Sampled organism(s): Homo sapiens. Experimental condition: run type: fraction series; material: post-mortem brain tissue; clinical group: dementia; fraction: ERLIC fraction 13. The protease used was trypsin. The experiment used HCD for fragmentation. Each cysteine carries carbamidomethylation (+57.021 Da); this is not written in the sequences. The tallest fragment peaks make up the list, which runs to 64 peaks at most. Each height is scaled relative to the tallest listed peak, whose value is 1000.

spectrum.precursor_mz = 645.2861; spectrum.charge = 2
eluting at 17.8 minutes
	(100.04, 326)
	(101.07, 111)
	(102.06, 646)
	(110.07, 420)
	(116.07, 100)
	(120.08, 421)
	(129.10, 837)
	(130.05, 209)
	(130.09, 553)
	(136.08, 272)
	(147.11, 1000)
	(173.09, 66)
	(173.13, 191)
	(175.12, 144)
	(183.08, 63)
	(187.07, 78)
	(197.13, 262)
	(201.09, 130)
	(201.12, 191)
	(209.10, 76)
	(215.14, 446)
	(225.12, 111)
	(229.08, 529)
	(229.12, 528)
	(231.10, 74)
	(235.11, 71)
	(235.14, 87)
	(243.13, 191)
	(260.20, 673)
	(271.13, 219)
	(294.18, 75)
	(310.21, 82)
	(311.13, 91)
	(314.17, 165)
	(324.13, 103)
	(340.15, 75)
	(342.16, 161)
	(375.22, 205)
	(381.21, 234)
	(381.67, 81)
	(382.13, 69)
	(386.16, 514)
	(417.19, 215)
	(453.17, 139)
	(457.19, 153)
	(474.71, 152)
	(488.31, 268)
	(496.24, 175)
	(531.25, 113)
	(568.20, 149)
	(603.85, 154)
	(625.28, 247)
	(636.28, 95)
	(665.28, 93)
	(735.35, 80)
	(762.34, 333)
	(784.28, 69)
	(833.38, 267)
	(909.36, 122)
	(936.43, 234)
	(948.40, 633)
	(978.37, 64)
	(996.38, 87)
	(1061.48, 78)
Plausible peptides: {"[+42.0106]-GEIDAHEDSFK": 0.99}
Modifications: acetylation on the N-terminus | Formula: C55H80N14O22 | Calculated mass: 1288.5572 Da | Intensity explained: 70% | Cleavages seen: 10 of 10 | Measured neutral mass: 1288.558 Da | Stretches of unproven order: none
Assignments:
	(100.04, 326) = b1+
	(101.07, 111) = n/a
	(102.06, 646) = immonium E
	(110.07, 420) = immonium H
	(116.07, 100) = n/a
	(120.08, 421) = immonium F
	(129.10, 837) = y1-H2O+
	(130.05, 209) = n/a
	(130.09, 553) = y1-NH3+
	(136.08, 272) = n/a
	(147.11, 1000) = y1+
	(173.09, 66) = n/a
	(173.13, 191) = n/a
	(175.12, 144) = n/a
	(183.08, 63) = n/a
	(187.07, 78) = internal-DA
	(197.13, 262) = n/a
	(201.09, 130) = a2+
	(201.12, 191) = internal-ID-CO
	(209.10, 76) = internal-AH
	(215.14, 446) = internal-EI-CO
	(225.12, 111) = internal-EI-H2O
	(229.08, 529) = b2+
	(229.12, 528) = internal-ID
	(231.10, 74) = n/a
	(235.11, 71) = internal-SF
	(235.14, 87) = n/a
	(243.13, 191) = internal-EI
	(260.20, 673) = n/a
	(271.13, 219) = n/a
	(294.18, 75) = y2+
	(310.21, 82) = n/a
	(311.13, 91) = n/a
	(314.17, 165) = a3+
	(324.13, 103) = internal-DAH
	(340.15, 75) = n/a
	(342.16, 161) = b3+
	(375.22, 205) = n/a
	(381.21, 234) = y3+
	(381.67, 81) = y6++
	(382.13, 69) = internal-HED
	(386.16, 514) = n/a
	(417.19, 215) = y7++
	(453.17, 139) = internal-DAHE
	(457.19, 153) = b4+
	(474.71, 152) = y8++
	(488.31, 268) = n/a
	(496.24, 175) = y4+
	(531.25, 113) = y9++
	(568.20, 149) = n/a
	(603.85, 154) = n/a
	(625.28, 247) = y5+
	(636.28, 95) = prec-H2O++
	(665.28, 93) = b6+
	(735.35, 80) = n/a
	(762.34, 333) = y6+
	(784.28, 69) = n/a
	(833.38, 267) = y7+
	(909.36, 122) = b8+
	(936.43, 234) = n/a
	(948.40, 633) = y8+
	(978.37, 64) = n/a
	(996.38, 87) = b9+
	(1061.48, 78) = y9+